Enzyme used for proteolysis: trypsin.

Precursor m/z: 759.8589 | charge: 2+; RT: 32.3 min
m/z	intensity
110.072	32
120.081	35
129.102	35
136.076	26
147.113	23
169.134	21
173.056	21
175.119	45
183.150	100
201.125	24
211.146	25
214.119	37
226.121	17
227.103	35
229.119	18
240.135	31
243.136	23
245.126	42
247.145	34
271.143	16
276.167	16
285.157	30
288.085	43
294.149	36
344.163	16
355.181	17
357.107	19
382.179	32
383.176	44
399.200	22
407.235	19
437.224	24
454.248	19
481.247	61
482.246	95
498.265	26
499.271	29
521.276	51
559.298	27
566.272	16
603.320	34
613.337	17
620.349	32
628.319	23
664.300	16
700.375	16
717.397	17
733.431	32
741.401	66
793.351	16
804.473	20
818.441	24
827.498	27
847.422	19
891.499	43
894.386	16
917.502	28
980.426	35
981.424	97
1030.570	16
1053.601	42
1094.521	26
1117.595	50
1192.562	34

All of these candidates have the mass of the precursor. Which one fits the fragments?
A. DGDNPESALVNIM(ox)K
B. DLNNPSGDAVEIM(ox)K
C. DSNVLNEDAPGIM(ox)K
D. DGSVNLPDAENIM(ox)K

A. The matched b and y ions number 12 for A, 4 for B, 3 for C and 5 for D.

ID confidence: 0.99
Peak identities:
147.113  y1
294.149  y2
407.235  y3
521.276  y4
620.349  y5
733.431  y6
804.473  y7
891.499  y8
1117.595  y10
559.298  y10²⁺
173.056  b2
288.085  b3
129.102  y1-H2O
603.320  y5-NH3
827.498  y8-CH4SO
1053.601  y10-CH4SO
980.426  b10-H2O
981.424  b10-NH3